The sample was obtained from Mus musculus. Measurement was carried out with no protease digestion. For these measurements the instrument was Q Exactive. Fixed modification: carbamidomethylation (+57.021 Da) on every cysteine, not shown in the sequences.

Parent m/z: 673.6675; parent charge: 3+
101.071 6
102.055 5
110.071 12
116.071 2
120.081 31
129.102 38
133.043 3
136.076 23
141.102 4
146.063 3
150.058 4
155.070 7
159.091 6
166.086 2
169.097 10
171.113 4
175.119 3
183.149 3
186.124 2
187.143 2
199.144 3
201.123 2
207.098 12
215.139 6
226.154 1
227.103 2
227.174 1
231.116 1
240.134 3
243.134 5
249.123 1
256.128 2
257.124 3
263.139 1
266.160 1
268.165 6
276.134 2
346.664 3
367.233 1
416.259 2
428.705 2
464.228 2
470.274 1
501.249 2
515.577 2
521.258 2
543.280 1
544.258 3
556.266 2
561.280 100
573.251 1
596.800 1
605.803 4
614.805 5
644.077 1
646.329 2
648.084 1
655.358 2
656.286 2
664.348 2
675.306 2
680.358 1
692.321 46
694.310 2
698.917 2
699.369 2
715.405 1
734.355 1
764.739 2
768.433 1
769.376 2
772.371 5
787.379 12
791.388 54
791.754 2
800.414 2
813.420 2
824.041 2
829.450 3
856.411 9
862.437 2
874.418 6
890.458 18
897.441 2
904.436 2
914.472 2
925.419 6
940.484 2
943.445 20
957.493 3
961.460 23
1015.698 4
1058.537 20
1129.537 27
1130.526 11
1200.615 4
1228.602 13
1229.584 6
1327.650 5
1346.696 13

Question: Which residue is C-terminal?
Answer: Arginine, R.

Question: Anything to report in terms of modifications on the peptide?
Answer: No modification to report.

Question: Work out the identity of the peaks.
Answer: 102.06 immonium E | 141.10 PA-CO internal | 169.10 PA internal | 171.11 AV internal | 175.12 y1 | 187.14 TL-CO internal | 199.14 VV internal | 201.12 LS internal | 215.14 TL internal | 231.12 VM internal | 240.13 b2-H2O | 256.13 SPA internal | 268.17 PAV internal | 346.66 y6 2+ | 367.23 PAVV internal | 428.71 b8-H2O 2+ | 464.23 y4 | 544.26 y5-NH3 | 556.27 b11-H2O 2+ | 561.28 y5 | 573.25 b5 | 605.80 b12-H2O 2+ | 614.81 b12 2+ | 656.29 b6-H2O | 692.32 y6 | 769.38 b7-H2O | 787.38 b7 | 791.39 y7 | 856.41 b8-H2O | 874.42 b8 | 890.46 y8 | 1058.54 y10 | 1129.54 b11 | 1200.62 a12 | 1228.60 b12

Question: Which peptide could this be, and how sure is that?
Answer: KEEDATLSSPAVVMPTMGR (0.99)

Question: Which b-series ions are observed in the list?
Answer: b5, b7, b8, b11 and b12.